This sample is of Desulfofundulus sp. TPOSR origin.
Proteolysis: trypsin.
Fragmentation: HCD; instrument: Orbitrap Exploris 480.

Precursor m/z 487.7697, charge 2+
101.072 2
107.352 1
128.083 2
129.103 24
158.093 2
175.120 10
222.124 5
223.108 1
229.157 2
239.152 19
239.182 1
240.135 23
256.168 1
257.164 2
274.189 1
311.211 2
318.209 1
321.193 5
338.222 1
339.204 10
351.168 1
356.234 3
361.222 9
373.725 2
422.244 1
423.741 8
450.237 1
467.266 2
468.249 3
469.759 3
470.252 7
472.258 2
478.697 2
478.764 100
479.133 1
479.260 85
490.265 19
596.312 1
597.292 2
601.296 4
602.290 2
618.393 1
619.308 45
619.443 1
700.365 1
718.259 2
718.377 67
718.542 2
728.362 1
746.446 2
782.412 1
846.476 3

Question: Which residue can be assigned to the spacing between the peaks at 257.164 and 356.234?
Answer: It works out to 99.070, which fits valine (V) (residue mass 99.068).

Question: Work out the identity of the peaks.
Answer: y1+ +R at 175.120, y2+ +V at 274.189, y3+ +S at 361.222, y4+ +E at 490.265, y5+ +E at 619.308, y6+ +V at 718.377, y7+ +K at 846.476, y7++ at 423.741, b2+ +QK at 257.164, b3+ +V at 356.234, y1-NH3+ at 158.093, y4-H2O+ at 472.258, y5-H2O+ at 601.296, y6-H2O+ at 700.365, b2-H2O+ at 239.152, b2-NH3+ at 240.135, b3-H2O+ at 338.222, b3-NH3+ at 339.204, b4-H2O+ at 467.266, b4-NH3+ at 468.249, b5-H2O+ at 596.312, b5-NH3+ at 597.292, b7-H2O+ at 782.412, a1+ at 101.072, parent-H2O++ at 478.764, parent-NH3++ at 479.260

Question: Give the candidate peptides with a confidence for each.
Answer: QKVEESVR, 0.99

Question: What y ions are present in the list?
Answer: y1, y2, y3, y4, y5, y6 and y7.

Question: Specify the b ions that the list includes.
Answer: b2 and b3.

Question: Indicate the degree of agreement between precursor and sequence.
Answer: The theoretical value, m/z 487.7669, yields a relative error of +5.7 ppm.

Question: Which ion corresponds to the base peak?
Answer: The peak at m/z 478.764 belongs to parent-H2O++, i.e. the whole peptide after loss of water.